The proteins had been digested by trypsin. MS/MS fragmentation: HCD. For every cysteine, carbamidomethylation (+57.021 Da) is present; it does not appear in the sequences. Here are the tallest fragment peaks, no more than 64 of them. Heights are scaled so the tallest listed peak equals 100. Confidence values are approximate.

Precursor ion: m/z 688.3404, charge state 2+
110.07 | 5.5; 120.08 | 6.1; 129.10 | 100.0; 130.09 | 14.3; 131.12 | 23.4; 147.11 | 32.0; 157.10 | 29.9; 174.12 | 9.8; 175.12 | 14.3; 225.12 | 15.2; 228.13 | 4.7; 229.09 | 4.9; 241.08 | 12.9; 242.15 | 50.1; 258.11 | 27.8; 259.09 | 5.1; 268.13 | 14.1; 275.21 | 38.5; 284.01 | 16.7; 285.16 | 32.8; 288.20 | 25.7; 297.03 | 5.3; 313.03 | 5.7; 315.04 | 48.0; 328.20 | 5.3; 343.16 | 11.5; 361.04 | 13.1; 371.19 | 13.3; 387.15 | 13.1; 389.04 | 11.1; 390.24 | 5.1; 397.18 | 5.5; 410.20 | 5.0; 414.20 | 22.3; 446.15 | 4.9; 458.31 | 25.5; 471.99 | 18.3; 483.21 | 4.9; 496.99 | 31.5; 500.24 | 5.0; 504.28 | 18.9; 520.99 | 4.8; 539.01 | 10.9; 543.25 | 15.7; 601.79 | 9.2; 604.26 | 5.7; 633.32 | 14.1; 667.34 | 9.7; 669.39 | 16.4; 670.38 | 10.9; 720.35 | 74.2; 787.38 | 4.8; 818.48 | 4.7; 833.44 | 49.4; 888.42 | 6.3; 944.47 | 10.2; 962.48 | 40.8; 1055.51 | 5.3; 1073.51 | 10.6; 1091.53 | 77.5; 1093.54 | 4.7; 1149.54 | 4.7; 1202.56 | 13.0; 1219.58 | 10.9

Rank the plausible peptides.
[Carbamyl]-LQEELSENDKK
P(correct): 99%

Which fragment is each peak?
129.10 (a1), 130.09 (y1-NH3), 147.11 (y1), 157.10 (b1), 241.08 (int(EE-H2O)), 258.11 (int(QE)), 259.09 (int(EE)), 268.13 (b2-NH3), 275.21 (y2), 285.16 (b2), 387.15 (int(QEE)), 390.24 (y3), 397.18 (b3-NH3), 414.20 (b3), 446.15 (int(SEND)), 500.24 (int(QEEL)), 504.28 (y4), 601.79 (y10-NH3++), 633.32 (y5), 720.35 (y6), 833.44 (y7), 944.47 (y8-H2O), 962.48 (y8), 1073.51 (y9-H2O), 1091.53 (y9), 1202.56 (y10-NH3), 1219.58 (y10)

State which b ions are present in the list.
b1, b2 and b3.

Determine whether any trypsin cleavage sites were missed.
1, on the C-terminal side of K10.

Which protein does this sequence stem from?
Structural maintenance of chromosomes protein 2 (SMC2, O95347), residues 263 to 273.